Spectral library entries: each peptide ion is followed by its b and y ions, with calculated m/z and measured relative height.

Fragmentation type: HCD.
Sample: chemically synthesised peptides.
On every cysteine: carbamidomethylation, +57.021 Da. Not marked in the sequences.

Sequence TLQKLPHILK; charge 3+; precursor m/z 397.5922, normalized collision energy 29
	147.113  17 y1
	187.144  100 y3^2
	215.139  11 b2
	260.197  13 y2
	304.200  5 y5^2
	360.742  3 y6^2
	373.281  9 y3
	409.748  4 b7^2
	424.789  5 y7^2
	488.819  4 y8^2
	510.340  10 y4
	545.361  2 y9^2
	584.377  3 b5
	607.393  40 y5
	720.477  12 y6
	818.488  2 b7
	848.572  6 y7

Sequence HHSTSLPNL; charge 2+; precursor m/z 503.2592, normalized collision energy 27
	132.102  3 y1
	246.145  7 y2
	275.125  11 b2
	332.164  4 b6^2
	343.198  85 y3
	362.157  1 b3
	380.690  11 b7^2
	437.712  10 b8^2
	456.282  2 y4
	463.205  2 b4
	550.237  8 b5
	663.321  100 b6
	874.417  11 b8

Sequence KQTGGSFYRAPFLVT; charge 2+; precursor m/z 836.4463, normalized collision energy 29
	120.066  3 y1
	219.134  11 y2
	257.161  24 b2
	332.218  1 y3
	358.208  21 b3
	415.230  3 b4
	472.251  3 b5
	513.262  1 b9^2
	548.780  7 b10^2
	559.283  3 b6
	576.339  7 y5
	597.307  5 b11^2
	647.376  3 y6
	670.841  31 b12^2
	706.352  5 b7
	727.383  95 b13^2
	772.399  2 y14^2
	776.917  100 b14^2
	803.477  7 y7
	869.415  2 b8
	966.541  7 y8
	1025.516  6 b9
	1096.553  12 b10
	1113.609  7 y9
	1200.641  6 y10
	1257.663  7 y11
	1314.684  26 y12
	1340.675  5 b12
	1415.732  71 y13
	1453.759  8 b13
	1543.790  18 y14

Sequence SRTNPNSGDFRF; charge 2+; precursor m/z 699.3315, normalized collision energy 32
	166.086  3 y1
	244.140  4 b2
	322.187  19 y2
	345.188  2 b3
	459.231  9 b4
	469.256  86 y3
	616.792  10 b11^2
	641.304  2 y5
	670.327  4 b6
	728.336  3 y6
	757.359  2 b7
	814.380  1 b8
	842.379  3 y7
	929.407  100 b9
	939.432  16 y8
	1053.475  5 y9
	1076.476  3 b10
	1154.522  6 y10

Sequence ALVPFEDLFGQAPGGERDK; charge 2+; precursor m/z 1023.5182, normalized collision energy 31
	147.113  2 y1
	185.128  67 b2
	284.197  10 b3
	381.250  2 b4
	418.241  6 y3
	547.283  2 y4
	604.305  3 y5
	637.828  2 y12^2
	657.361  2 b6
	661.326  3 y6
	695.341  2 y13^2
	758.379  65 y7
	759.863  5 y14^2
	772.388  2 b7
	829.416  29 y8
	833.397  5 y15^2
	881.923  100 y16^2
	885.472  2 b8
	931.458  11 y17^2
	957.475  8 y9
	1014.496  43 y10
	1161.565  29 y11
	1274.649  15 y12
	1288.657  1 b12
	1389.676  12 y13
	1518.718  8 y14
	1665.787  4 y15
	1762.839  30 y16

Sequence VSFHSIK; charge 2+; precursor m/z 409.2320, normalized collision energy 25
	147.113  12 y1
	187.108  19 b2
	242.648  2 y4^2
	260.197  2 y2
	316.182  16 y5^2
	347.229  11 y3
	359.698  40 y6^2
	471.235  3 b4
	484.288  18 y4
	558.267  4 b5
	631.356  51 y5
	671.351  4 b6
	718.388  100 y6